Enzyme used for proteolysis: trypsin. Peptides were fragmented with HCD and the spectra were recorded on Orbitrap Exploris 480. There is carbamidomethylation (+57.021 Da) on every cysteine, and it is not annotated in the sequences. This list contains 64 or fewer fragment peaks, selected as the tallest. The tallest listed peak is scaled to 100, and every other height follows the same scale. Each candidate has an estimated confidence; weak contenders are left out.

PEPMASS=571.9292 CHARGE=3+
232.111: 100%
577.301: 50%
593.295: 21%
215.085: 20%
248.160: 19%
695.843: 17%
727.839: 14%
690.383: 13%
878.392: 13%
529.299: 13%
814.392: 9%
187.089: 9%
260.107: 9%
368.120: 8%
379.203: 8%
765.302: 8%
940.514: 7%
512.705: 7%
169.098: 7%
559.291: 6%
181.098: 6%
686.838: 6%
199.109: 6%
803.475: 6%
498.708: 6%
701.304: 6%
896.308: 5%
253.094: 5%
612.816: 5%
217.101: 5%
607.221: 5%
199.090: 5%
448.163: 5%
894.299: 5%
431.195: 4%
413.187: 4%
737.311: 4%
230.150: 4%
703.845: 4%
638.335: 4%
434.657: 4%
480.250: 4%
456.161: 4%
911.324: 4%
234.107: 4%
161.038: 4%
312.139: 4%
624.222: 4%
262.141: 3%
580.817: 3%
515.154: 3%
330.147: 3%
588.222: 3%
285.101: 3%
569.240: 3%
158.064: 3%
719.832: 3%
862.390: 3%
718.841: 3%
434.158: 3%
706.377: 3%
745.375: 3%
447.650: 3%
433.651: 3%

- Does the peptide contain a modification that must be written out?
  The answer is yes: oxidation on M6.

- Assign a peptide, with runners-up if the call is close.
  {"CVDDHM[+15.9949]HLIPTMTK": "99%"}

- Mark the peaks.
  y2 = 248.160, y3 = 379.203, y4 = 480.250, y5 = 577.301, y6 = 690.383, y7 = 803.475, y8 = 940.514, y10²⁺ = 612.816, y12²⁺ = 727.839, b2 = 260.107, b7 = 911.324, b7²⁺ = 456.161, b8²⁺ = 512.705, b9²⁺ = 569.240, y2-H2O = 230.150, y3-H2O²⁺ = 181.098, y5-H2O = 559.291, y10-CH4SO²⁺ = 580.817, y12-CH4SO²⁺ = 695.843, y12-H2O²⁺ = 718.841, a2 = 232.111, internal-PT = 199.109, internal-DH = 253.094, internal-HM[+15.9949] = 285.101, internal-PTM-H2O = 312.139, internal-PTM = 330.147, internal-DDH = 368.120, internal-PTMT = 431.195, internal-DDHM[+15.9949] = 515.154

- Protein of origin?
  Protein FAM136A (FAM136A, Q96C01), residues 114 to 127.